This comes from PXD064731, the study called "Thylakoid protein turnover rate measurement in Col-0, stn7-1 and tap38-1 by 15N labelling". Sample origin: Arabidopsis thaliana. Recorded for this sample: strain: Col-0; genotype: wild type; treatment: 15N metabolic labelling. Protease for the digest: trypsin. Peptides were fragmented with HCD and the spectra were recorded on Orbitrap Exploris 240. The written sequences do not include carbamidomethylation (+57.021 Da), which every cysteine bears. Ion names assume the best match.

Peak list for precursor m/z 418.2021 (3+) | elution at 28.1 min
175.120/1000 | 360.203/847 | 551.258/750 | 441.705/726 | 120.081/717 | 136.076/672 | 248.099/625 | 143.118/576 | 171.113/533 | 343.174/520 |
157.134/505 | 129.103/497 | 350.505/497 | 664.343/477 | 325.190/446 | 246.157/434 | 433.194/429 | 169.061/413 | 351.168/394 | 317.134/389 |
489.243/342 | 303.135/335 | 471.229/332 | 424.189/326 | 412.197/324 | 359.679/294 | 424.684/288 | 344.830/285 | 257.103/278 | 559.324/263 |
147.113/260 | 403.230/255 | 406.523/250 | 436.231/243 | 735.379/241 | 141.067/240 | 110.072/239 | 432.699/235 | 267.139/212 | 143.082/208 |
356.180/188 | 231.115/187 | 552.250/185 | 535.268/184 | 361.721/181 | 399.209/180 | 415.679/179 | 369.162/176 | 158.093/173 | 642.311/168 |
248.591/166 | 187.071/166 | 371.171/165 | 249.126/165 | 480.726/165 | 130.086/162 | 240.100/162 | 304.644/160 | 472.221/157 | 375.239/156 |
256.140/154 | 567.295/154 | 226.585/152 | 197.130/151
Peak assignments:
mz,ion
175.120,y1
246.157,y2
360.203,y3
257.103,y4++
441.705,y7++
356.180,y9+++
187.071,b2
158.093,y1-NH3
343.174,y3-NH3
248.099,y4-H2O++
248.591,y4-NH3++
304.644,y5-H2O++
369.162,y6-NH3++
432.699,y7-H2O++
433.194,y7-NH3++
489.243,y8-H2O++
169.061,b2-H2O
240.100,b3-H2O
412.197,p-H2O+++
Putative peptide: EGAIQQLENAR plus an aluminium ion in place of three protons (+23.958 Da), site not determined, probability 0.90
Protein: ATP synthase subunit b, chloroplastic (atpF, P56759); Position in protein: 72-82; Measured neutral mass: 1251.584 Da